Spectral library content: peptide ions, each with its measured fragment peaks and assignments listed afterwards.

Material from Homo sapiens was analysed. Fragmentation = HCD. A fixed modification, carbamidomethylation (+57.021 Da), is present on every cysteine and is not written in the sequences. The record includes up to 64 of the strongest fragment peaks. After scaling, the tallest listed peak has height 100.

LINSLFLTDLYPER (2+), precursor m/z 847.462
	1153.589; 100 <y9>
	1252.734; 70
	310.212; 58
	1006.520; 52 <y8>
	197.129; 50
	893.436; 45 <y7>
	401.214; 41 <y3>
	626.871; 41
	199.181; 40 <a2>
	677.361; 37 <y5>
	1353.701; 35 <y11>
	1467.749; 29 <y12>
	227.175; 25 <b2>
	1251.734; 25
	410.239; 24 <b4-H2O>
	315.166; 23 <internal INS>
	1155.621; 23
	929.521; 22
	169.134; 20
	564.277; 20 <y4>
	792.388; 19 <y6>
	626.368; 19
	782.452; 18
	343.161; 18
	428.250; 18 <b4>
	1266.671; 17 <y10>
	1190.633; 15
	230.077; 14
	297.156; 14 <internal INS-H2O>
	175.119; 14 <y1>
	341.219; 14 <b3>
	1076.592; 12
	695.420; 12
	202.082; 11 <internal NS>
	1383.775; 11
	384.188; 10 <y3-NH3>
	953.544; 10
	1156.672; 8
	462.235; 7 <internal NSLF>
	441.254; 7
	645.394; 7
	120.081; 6 <imm. F>
	523.323; 6 <b5-H2O>
	513.339; 6
	558.294; 6
	411.237; 6
	575.320; 6
	371.241; 6
	328.169; 6
	413.260; 6
	830.519; 5
	1450.735; 5
	296.196; 5
	383.231; 5
	829.510; 5
	423.223; 5
	136.076; 4 <imm. Y>
	443.260; 4
	607.347; 4
	228.134; 4 <internal IN>
	1497.857; 4
	671.380; 4 <b6-NH3>
	261.160; 4 <internal LF>
	496.317; 4
Confidence in the match: high

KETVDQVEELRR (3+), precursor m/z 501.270
	687.353; 100 <y11++>
	622.832; 97 <y10++>
	129.102; 60
	495.595; 48 <prec-NH3+++>
	465.262; 32 <y7++>
	678.347; 24 <y11-H2O++>
	175.119; 17 <y1>
	522.775; 17 <y8++>
	572.310; 15 <y9++>
	240.134; 12 <b2-H2O>
	173.128; 8 <internal TV-CO>
	692.346; 8
	685.363; 7 <y5-NH3>
	489.924; 7
	213.122; 7
	489.592; 7
	495.266; 7 <prec-H2O+++>
	241.117; 7 <b2-NH3>
	201.123; 6 <internal TV>
	456.752; 6 <y7-NH3++>
	258.145; 6 <b2>
	222.656; 5 <y3++>
	456.256; 5 <y7-H2O++>
	613.830; 4 <y10-H2O++>
	1027.511; 4 <y8-NH3>
	702.388; 4 <y5>
	518.269; 4
	600.821; 4
	701.345; 4 <b6>
	784.437; 4 <y6-NH3>
	197.128; 4
	287.176; 4 <y4++>
	556.328; 3
	112.087; 3 <imm. R-NH3>
	614.322; 3 <y10-NH3++>
	244.093; 3 <internal DQ>
	203.066; 3
	560.301; 3
	231.098; 3 <internal ET>
	444.303; 3 <y3>
	573.291; 3 <b5>
	136.076; 3
	215.139; 2
	669.345; 2
	195.113; 2
	222.124; 2
	259.092; 2 <internal EE>
	213.087; 2 <internal ET-H2O>
	489.262; 2
	631.348; 2
	157.061; 2
	112.076; 2
	427.278; 2 <y3-NH3>
	514.263; 2 <y8-NH3++>
	1199.572; 2
	656.332; 2
	312.156; 2
	169.134; 2
	298.140; 2
	175.071; 2
	183.113; 2 <internal TV-H2O>
	760.413; 2
	665.341; 2
	401.231; 2 <y6++>
Confidence in the match: high

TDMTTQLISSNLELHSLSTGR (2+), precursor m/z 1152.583
	1400.720; 100 <y13>
	757.398; 90 <y7>
	620.339; 76 <y6>
	420.222; 60 <y4>
	870.486; 46 <y8>
	1513.797; 39 <y14>
	533.306; 34 <y5>
	999.519; 33 <y9>
	1144.073; 31 <prec-NH3++>
	773.350; 30 <b7-H2O>
	1226.657; 26 <y11>
	791.360; 25 <b7>
	1313.680; 23 <y12>
	904.452; 23 <b8>
	1314.703; 21
	1044.550; 19 <y19++>
	333.189; 16 <y3>
	886.440; 16 <b16++>
	1143.567; 15 <prec-H2O++>
	755.341; 15
	532.208; 15 <b5-H2O>
	1112.610; 15 <y10>
	868.426; 14
	1684.813; 13 <b15>
	232.141; 13 <y2>
	860.429; 12
	606.262; 12
	1627.872; 12
	1626.889; 11 <y15>
	660.267; 11 <b6-H2O>
	678.278; 11 <b6>
	923.383; 6
	449.170; 6 <b4>
	1305.635; 6 <b12>
	905.431; 6
	991.477; 6 <b9>
	443.197; 6
	217.082; 5 <b2>
	756.327; 5
	887.427; 5 <b8-NH3>
	912.533; 5
	739.407; 5
	343.200; 5 <internal TQL>
	1884.921; 5 <b17>
	928.493; 5 <y17++>
	1135.060; 4
	514.200; 4
	738.314; 4
	550.219; 4 <b5>
	1134.573; 4
	795.346; 4
	1035.549; 4 <y19-H2O++>
	609.326; 4
	852.360; 4
	185.093; 4
	213.089; 3
	940.516; 3
	175.119; 3 <y1>
	348.122; 3 <b3>
	690.313; 3
	171.076; 3
	906.376; 3
	473.745; 3
	331.164; 3 <internal TTQ>
Confidence in the match: high

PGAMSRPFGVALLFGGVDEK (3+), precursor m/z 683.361
	751.364; 100 <y7>
	604.295; 61 <y6>
	864.449; 33 <y8>
	276.156; 24 <y2>
	1071.543; 23 <b11>
	977.538; 16 <y9>
	155.082; 14 <b2>
	429.090; 14
	600.292; 14 <b6>
	258.147; 14 <y2-H2O>
	1184.632; 13 <b12>
	1048.568; 8 <y10>
	226.119; 8 <b3>
	129.102; 8 <y1-H2O>
	592.817; 8 <b12++>
	391.183; 7 <y3>
	1000.507; 7 <b10>
	547.276; 7 <y5>
	120.081; 6 <imm. F>
	866.467; 6
	1570.068; 5
	221.084; 5
	1443.550; 5
	536.272; 5 <b11++>
	1523.731; 5
	147.113; 4 <y1>
	239.095; 4
	472.255; 4 <internal PFGVA>
	765.276; 4
	608.131; 4
	185.129; 4 <internal AL>
	546.831; 4
	595.998; 4
	501.882; 4
	281.162; 3
	225.044; 3
	223.084; 3
	163.784; 2
	122.133; 2
Confidence in the match: high